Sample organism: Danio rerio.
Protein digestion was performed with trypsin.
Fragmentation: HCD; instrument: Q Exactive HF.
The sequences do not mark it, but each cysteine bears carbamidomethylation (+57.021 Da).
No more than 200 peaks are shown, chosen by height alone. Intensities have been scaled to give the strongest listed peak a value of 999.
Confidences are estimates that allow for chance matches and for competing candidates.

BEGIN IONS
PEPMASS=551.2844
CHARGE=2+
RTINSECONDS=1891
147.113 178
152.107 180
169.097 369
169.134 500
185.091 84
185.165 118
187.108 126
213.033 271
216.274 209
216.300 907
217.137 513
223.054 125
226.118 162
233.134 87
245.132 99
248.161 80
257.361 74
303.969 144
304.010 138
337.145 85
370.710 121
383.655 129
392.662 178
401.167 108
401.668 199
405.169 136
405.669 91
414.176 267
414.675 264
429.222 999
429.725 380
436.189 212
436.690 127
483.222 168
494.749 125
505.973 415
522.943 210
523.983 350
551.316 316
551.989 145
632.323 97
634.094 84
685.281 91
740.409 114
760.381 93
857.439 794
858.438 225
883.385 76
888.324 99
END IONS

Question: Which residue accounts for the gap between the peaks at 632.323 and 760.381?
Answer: The observed gap, 128.058, agrees with the residue mass of glutamine (Q), 128.059.

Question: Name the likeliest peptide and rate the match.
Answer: IMPQEQIDK
Est. probability: 0.98
Lower-ranked matches: none

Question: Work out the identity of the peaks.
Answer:
m/z 147.11: y_1
m/z 632.32: y_5
m/z 760.38: y_6
m/z 857.44: y_7
m/z 429.22: y_7^2
m/z 494.75: y_8^2
m/z 245.13: b_2
m/z 217.14: a_2
m/z 483.22: int PQEQ
m/z 429.73: y_7^2+i
m/z 858.44: y_7+i